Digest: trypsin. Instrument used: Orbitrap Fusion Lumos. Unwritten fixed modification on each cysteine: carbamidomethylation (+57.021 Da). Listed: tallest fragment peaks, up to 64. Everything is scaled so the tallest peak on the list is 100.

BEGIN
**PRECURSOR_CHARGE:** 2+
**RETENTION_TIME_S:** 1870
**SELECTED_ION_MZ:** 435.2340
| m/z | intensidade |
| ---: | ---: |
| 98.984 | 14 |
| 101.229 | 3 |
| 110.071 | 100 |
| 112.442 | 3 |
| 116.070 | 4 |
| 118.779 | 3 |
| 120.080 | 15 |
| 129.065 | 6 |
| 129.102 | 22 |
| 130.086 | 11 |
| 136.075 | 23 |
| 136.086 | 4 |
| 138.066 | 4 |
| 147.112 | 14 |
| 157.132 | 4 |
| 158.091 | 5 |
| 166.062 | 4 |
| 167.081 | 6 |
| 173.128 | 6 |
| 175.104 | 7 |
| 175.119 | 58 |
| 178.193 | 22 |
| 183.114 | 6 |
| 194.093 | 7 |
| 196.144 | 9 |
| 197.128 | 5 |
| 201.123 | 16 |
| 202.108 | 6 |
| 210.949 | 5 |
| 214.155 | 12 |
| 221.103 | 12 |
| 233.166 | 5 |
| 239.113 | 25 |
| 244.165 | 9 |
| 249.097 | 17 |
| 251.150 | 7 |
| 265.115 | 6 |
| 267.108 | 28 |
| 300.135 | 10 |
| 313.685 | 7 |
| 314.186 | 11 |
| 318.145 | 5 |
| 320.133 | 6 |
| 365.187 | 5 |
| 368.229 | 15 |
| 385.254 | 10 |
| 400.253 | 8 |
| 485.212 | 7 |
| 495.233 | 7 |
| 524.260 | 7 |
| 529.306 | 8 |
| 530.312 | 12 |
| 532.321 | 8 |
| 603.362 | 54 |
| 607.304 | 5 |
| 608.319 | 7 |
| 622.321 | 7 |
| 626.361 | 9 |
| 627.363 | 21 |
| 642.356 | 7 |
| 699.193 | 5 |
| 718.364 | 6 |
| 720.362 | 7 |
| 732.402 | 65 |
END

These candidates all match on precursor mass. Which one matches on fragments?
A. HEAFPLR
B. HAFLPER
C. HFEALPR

The answer is A. Ion matches (b and y): 7 for A, 2 for B and 4 for C.

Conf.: almost certain, 99%
Peaks accounted for:
m/z 110.071: Imm-H
m/z 120.080: Imm-F
m/z 158.091: y1-NH3
m/z 175.119: y1
m/z 239.113: a2
m/z 249.097: b2-H2O
m/z 267.108: b2
m/z 320.133: b3-H2O
m/z 368.229: y3-NH3
m/z 385.254: y3
m/z 485.212: b4
m/z 532.321: y4
m/z 603.362: y5
m/z 732.402: y6